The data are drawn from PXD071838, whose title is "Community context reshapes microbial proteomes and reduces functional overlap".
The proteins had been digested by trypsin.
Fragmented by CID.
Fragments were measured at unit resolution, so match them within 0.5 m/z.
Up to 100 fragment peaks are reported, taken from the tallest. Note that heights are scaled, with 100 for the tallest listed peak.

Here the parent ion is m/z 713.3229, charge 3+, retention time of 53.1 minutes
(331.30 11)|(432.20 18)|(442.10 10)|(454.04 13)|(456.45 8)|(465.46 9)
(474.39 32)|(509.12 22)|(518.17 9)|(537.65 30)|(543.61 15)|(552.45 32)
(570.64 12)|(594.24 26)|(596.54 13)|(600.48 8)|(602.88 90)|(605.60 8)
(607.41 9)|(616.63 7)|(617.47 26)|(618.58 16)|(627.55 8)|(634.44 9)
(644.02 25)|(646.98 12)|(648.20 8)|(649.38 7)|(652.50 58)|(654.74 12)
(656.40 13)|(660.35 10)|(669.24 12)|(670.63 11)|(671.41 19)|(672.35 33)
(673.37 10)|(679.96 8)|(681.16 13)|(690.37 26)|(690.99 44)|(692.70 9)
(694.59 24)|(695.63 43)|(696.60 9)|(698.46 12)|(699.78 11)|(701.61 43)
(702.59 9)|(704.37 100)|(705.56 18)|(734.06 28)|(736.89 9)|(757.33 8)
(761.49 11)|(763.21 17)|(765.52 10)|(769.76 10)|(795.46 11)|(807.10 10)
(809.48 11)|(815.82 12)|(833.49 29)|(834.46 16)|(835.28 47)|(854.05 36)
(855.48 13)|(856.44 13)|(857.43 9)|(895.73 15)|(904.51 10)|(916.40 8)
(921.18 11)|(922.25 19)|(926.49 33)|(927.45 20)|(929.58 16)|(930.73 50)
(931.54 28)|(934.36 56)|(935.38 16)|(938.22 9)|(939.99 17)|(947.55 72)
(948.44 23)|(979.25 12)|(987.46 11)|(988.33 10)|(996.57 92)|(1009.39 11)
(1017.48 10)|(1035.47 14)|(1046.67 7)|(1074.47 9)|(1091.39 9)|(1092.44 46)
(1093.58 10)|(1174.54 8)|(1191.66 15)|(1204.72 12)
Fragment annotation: {"331.30": "y3 +ALK", "617.47": "y6 +NAT", "704.37": "y7 +S", "833.49": "y8 +E", "947.55": "y9 +N", "474.39": "y9++", "1046.67": "y10 +V", "552.45": "y11++ +G", "1204.72": "y12 +T", "602.88": "y12++", "652.50": "y13++ +V", "734.06": "y14++ +Y", "930.73": "y17++ +N[Deamidated]DY", "509.12": "b4", "672.35": "b5 +Y", "835.28": "b6 +Y", "934.36": "b7 +V", "1035.47": "b8 +T", "1092.44": "b9 +G", "596.54": "b10++ +V", "761.49": "b13++ +NES", "854.05": "b15++ +NA", "904.51": "b16++ +T", "939.99": "b17++ +A", "996.57": "b18++ +L", "600.48": "y6-NH3", "916.40": "b7-H2O", "1074.47": "b9-H2O", "537.65": "b9-H2O++", "673.37": "b5 isotope", "705.56": "y7 isotope", "834.46": "y8 isotope", "935.38": "b7 isotope", "948.44": "y9 isotope", "1093.58": "b9 isotope"}
Hits:
- YDN[Deamidated]DYYVTGVNESNATALK (good)
PTMs: deamidation on N3 | Elemental formula: C93H136N22O36 | Theoretical neutral mass: 2136.9488 Da | Mass error: -0.9 ppm | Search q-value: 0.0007 | Source protein: LPXTG-motif cell wall anchor domain-containing protein/fimbrial isopeptide formation D2 domain-containing protein (SAMN02745229_01516, A0A1M5YIL5) | Location: 99-117 | Protein's organism: Butyrivibrio fibrisolvens | Measured neutral mass: 2136.947 Da